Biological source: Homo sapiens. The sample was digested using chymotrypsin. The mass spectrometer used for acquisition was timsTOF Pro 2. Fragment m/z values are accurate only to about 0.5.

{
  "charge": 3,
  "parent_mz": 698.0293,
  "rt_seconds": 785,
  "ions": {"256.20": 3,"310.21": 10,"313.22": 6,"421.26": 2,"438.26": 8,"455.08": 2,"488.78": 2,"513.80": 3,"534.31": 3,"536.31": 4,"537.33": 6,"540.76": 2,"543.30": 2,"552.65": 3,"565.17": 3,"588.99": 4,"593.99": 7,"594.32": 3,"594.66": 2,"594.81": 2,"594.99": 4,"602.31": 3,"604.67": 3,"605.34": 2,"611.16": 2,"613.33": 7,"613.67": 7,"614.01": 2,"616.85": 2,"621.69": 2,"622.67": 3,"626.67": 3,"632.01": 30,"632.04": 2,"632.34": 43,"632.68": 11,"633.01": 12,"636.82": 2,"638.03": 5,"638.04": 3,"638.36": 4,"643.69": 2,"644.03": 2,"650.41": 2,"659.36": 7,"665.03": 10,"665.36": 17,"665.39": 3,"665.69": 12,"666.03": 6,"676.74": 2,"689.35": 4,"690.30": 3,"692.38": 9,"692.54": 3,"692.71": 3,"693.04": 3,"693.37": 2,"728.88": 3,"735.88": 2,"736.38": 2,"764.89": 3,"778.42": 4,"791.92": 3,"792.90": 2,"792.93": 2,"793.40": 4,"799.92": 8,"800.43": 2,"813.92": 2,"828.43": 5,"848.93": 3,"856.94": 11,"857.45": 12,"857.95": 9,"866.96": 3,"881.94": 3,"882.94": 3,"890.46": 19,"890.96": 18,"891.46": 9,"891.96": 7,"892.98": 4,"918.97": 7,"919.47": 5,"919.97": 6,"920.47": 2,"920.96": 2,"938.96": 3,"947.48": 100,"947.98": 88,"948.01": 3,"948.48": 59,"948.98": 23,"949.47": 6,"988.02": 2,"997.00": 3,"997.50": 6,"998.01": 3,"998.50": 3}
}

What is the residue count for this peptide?
The peptide is 20 residues long.

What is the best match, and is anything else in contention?
VVGGPGSGKGTQC(+57.02)EKIVQKY 99%

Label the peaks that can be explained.
310.21 is y2, 438.26 is y3, 537.33 is y4, 650.41 is y5, 890.96 is y16++, 947.48 is y18++, 665.36 is y19+++, 256.20 is b3, 313.22 is b4, 632.34 is y5-H2O or y18+++, 692.38 is p-H2O+++